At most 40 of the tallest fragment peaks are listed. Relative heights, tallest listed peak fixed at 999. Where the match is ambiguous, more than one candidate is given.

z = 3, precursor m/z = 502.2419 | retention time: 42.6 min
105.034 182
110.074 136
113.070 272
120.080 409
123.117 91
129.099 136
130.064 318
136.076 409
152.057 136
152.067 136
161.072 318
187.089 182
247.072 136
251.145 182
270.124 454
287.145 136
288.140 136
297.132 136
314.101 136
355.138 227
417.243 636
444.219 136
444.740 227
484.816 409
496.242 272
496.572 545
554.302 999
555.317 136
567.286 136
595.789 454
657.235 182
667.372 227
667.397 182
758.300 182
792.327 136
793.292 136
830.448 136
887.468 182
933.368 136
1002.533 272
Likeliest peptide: QWGMDGYIHIER - 99%
Modifications: none; Elemental formula: C67H97N19O19S; Error: +7.3 ppm; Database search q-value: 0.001
Marked peaks: y4 554.302 | y3 417.243 | parent-NH3^3 496.572 | y10^2 595.789 | Y immonium 136.076 | parent-H2O^3 496.242 | y8 1002.533 | b3-NH3 355.138 | b6-H2O 657.235 | y5 667.397 | y7 887.468 | H immonium 110.074 | internal MD 247.072 | a2 287.145 | b2-H2O 297.132 | y9^2 567.286 | y6 830.448 | b8-H2O 933.368

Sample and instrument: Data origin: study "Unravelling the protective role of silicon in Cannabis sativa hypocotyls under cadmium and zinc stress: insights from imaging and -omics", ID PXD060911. The sample is from Cannabis sativa. Sample conditions: material: hypocotyl; treatment: control. Peptides were generated by digestion with trypsin. The instrument was TripleTOF 6600, and the fragmentation method was CID.